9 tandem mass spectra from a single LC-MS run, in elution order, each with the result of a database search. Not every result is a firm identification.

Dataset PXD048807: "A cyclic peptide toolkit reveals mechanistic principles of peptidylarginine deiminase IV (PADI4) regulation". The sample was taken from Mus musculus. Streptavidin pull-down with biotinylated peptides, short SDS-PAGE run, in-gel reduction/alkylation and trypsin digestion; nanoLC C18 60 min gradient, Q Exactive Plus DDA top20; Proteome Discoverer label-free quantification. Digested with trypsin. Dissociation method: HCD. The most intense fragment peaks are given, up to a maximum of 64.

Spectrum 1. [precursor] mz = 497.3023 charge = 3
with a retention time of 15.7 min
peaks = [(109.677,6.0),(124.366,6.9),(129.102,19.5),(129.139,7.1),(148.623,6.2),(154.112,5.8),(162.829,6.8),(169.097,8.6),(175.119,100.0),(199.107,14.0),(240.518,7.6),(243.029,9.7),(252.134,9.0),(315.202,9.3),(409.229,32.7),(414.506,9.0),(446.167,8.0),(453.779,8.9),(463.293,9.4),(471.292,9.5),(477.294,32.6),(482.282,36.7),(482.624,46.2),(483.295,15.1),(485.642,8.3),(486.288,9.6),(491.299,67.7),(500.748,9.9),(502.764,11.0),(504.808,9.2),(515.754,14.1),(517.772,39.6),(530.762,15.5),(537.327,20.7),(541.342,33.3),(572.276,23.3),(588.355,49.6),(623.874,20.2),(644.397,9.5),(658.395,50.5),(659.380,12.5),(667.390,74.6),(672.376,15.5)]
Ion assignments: nothing assigned
Ranked matches: not identified

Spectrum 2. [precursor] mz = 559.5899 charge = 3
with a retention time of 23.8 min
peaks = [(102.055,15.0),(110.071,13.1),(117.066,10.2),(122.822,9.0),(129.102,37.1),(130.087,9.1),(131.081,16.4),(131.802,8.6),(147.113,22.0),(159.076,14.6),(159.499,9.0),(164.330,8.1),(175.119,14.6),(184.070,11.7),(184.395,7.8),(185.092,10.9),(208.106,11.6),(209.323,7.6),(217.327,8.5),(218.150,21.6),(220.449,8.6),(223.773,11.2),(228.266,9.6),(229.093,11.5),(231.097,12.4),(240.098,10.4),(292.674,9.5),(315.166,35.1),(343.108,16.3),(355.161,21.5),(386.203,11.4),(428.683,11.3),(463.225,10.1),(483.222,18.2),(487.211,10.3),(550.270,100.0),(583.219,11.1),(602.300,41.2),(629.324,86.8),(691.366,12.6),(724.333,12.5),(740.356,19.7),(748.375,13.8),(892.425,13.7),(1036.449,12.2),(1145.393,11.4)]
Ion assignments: nothing assigned
Ranked matches: no reliable match

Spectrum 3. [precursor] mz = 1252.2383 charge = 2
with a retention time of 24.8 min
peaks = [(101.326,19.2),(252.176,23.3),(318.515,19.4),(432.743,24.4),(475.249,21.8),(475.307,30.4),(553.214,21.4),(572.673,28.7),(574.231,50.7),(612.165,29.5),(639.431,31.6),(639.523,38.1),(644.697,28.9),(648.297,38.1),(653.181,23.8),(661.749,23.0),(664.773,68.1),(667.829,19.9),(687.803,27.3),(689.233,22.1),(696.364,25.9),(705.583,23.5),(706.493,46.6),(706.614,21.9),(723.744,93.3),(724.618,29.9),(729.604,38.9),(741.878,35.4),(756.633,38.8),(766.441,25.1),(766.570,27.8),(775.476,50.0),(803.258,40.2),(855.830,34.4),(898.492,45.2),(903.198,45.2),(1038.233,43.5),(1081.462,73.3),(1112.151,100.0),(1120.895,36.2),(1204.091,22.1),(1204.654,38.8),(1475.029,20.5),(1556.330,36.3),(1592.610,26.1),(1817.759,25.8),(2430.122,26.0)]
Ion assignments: nothing assigned
Ranked matches: unknown

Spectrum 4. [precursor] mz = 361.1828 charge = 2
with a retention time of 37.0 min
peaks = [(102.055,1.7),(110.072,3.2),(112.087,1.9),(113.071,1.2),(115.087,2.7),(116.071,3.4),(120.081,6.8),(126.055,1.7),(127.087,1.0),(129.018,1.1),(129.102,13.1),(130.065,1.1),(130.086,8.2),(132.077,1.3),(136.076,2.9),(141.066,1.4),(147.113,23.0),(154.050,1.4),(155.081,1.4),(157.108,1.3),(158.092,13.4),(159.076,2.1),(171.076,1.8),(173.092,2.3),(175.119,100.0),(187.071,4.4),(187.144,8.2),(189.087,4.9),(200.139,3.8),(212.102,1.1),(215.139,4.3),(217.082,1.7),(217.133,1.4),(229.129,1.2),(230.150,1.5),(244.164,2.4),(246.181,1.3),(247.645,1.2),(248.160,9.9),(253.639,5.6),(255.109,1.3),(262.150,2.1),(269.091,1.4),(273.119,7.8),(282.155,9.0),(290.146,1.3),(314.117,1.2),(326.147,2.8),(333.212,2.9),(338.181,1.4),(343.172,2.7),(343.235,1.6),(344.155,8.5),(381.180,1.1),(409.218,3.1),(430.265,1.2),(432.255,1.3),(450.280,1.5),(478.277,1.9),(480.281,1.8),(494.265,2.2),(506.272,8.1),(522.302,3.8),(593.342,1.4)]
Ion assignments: nothing assigned
Ranked matches: unassigned

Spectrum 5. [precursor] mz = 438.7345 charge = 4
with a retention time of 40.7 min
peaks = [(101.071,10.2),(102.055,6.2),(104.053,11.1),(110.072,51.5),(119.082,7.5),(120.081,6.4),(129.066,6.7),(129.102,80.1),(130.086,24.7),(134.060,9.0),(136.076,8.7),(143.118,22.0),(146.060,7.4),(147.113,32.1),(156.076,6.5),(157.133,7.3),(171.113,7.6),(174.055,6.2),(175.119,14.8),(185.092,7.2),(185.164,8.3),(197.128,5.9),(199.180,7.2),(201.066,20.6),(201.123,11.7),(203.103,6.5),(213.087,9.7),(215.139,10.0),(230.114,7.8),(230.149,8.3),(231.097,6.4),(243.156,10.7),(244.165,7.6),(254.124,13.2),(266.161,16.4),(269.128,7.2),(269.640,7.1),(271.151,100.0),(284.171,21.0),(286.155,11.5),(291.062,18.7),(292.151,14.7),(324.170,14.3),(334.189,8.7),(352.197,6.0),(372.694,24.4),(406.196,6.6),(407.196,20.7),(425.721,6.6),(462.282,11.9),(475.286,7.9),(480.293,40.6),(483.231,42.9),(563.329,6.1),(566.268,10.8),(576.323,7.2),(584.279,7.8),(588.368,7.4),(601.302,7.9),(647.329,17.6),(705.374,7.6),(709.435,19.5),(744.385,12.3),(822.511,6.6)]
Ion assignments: nothing assigned
Ranked matches: no reliable match

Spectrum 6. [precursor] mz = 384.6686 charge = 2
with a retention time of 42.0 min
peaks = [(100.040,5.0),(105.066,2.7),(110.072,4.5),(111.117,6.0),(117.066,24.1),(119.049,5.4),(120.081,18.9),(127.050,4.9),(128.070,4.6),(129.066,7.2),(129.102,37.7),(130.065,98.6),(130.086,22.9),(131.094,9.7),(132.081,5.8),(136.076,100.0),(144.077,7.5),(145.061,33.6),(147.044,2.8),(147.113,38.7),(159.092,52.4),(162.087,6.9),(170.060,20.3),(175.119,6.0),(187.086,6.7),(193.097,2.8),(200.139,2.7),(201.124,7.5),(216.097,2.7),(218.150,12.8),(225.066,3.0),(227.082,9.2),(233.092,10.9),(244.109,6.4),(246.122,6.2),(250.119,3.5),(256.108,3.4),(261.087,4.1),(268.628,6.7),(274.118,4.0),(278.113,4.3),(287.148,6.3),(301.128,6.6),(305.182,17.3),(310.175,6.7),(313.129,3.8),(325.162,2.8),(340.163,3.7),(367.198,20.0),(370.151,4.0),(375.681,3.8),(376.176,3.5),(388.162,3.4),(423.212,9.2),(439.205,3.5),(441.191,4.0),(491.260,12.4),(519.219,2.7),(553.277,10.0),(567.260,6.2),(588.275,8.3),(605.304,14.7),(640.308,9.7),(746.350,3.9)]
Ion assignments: nothing assigned
Ranked matches: none found

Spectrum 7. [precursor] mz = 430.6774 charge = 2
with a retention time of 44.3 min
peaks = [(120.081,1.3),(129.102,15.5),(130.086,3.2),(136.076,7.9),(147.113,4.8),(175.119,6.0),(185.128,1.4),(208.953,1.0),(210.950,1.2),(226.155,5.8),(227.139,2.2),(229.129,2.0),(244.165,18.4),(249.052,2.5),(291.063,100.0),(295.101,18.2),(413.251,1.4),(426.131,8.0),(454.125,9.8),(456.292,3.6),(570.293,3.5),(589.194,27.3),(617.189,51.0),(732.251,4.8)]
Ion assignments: nothing assigned
Ranked matches: no reliable match

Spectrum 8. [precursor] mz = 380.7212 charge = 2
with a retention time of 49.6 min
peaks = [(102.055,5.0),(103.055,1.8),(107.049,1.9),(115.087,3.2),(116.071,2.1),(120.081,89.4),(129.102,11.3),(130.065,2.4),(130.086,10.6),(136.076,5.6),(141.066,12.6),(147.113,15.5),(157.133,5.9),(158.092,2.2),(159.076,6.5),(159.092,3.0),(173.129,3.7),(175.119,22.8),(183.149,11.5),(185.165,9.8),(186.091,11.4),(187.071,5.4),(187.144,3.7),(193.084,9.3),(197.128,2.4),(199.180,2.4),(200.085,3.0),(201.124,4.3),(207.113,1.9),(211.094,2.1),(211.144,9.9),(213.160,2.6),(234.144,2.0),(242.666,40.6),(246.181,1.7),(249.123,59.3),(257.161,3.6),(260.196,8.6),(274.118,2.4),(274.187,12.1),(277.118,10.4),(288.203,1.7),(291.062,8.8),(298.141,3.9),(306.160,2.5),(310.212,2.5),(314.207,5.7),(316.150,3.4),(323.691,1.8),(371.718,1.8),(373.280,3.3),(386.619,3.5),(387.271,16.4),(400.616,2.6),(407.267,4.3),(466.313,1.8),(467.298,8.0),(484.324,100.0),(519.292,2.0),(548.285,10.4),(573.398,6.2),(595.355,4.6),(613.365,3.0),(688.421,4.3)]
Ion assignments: nothing assigned
Ranked matches: no reliable match

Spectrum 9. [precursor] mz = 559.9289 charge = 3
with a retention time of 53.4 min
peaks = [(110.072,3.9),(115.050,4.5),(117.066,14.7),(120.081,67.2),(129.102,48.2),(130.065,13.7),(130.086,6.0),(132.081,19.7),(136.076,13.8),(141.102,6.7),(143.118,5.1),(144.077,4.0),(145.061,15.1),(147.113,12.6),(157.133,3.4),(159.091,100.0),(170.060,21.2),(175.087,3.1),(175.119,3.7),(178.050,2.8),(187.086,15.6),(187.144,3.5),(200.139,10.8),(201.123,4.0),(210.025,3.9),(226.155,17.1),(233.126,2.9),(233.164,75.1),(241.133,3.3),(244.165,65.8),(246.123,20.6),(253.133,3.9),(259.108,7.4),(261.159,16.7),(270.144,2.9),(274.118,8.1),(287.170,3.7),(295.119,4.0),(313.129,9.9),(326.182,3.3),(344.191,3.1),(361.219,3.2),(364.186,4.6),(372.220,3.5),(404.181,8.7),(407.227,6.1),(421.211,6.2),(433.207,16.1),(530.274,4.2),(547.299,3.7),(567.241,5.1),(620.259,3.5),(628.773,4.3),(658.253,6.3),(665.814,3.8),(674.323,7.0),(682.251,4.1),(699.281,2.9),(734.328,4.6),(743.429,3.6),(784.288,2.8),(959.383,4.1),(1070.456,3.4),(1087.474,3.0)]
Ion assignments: nothing assigned
Ranked matches: no peptide assigned